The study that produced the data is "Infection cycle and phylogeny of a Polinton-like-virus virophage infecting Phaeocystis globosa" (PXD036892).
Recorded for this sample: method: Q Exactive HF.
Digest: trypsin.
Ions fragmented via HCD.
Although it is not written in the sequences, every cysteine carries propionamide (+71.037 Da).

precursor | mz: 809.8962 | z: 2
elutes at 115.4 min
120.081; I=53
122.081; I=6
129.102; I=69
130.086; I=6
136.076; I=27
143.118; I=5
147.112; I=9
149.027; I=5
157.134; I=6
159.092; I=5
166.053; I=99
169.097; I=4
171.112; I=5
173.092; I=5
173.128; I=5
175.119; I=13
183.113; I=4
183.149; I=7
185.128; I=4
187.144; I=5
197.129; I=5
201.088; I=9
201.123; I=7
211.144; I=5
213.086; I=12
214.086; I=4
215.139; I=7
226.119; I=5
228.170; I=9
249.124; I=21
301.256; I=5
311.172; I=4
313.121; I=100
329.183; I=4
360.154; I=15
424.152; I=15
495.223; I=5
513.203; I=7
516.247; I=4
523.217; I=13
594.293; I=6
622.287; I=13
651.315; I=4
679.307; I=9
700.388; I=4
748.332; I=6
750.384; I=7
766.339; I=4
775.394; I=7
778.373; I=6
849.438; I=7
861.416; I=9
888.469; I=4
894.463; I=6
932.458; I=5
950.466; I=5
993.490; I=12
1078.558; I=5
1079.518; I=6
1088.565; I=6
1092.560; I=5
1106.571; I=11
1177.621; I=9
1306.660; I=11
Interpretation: VKPDFYVGSIAEFM[+15.9949] (almost certain, 99%)
Modified residues: oxidation on M14
Elemental formula: C76H111N15O22S
Theoretical neutral mass: 1617.7749 Da
Mass error: +1.8 ppm
Backbone bonds with an ion: 8 of 13
From protein: Phosphoglycolate phosphatase (PANT1444_LOCUS13062, A0A7S0EXH5)
Protein positions: 350-363
Peptide ends: one end was not made by the enzyme
Order taken from the database: V1-K2, P3-Y6, G8-S9
Peaks accounted for:
120.081; I=53 <immonium F>
122.081; I=6 <?>
129.102; I=69 <?>
130.086; I=6 <?>
136.076; I=27 <immonium Y>
143.118; I=5 <?>
147.112; I=9 <?>
149.027; I=5 <?>
157.134; I=6 <internal IA-CO>
159.092; I=5 <?>
166.053; I=99 <y1>
169.097; I=4 <?>
171.112; I=5 <?>
173.092; I=5 <internal AE-CO>
173.128; I=5 <internal SI-CO>
175.119; I=13 <?>
183.113; I=4 <internal SI-H2O>
183.149; I=7 <?>
185.128; I=4 <internal IA>
187.144; I=5 <?>
197.129; I=5 <?>
201.088; I=9 <internal AE>
201.123; I=7 <internal SI>
211.144; I=5 <b2-NH3>
213.086; I=12 <internal PD>
214.086; I=4 <?>
215.139; I=7 <?>
226.119; I=5 <?>
228.170; I=9 <b2>
249.124; I=21 <y2-CH4SO>
301.256; I=5 <?>
311.172; I=4 <?>
313.121; I=100 <y2>
329.183; I=4 <internal GSIA>
360.154; I=15 <internal PDF>
424.152; I=15 <y3-H2O>
495.223; I=5 <?>
513.203; I=7 <y4>
516.247; I=4 <?>
523.217; I=13 <internal PDFY>
594.293; I=6 <?>
622.287; I=13 <internal PDFYV>
651.315; I=4 <?>
679.307; I=9 <internal PDFYVG>
700.388; I=4 <?>
748.332; I=6 <?>
750.384; I=7 <b6>
766.339; I=4 <?>
775.394; I=7 <?>
778.373; I=6 <?>
849.438; I=7 <b7>
861.416; I=9 <?>
888.469; I=4 <b8-H2O>
894.463; I=6 <?>
932.458; I=5 <?>
950.466; I=5 <?>
993.490; I=12 <b9>
1078.558; I=5 <?>
1079.518; I=6 <?>
1088.565; I=6 <b10-H2O>
1092.560; I=5 <?>
1106.571; I=11 <b10>
1177.621; I=9 <b11>
1306.660; I=11 <b12>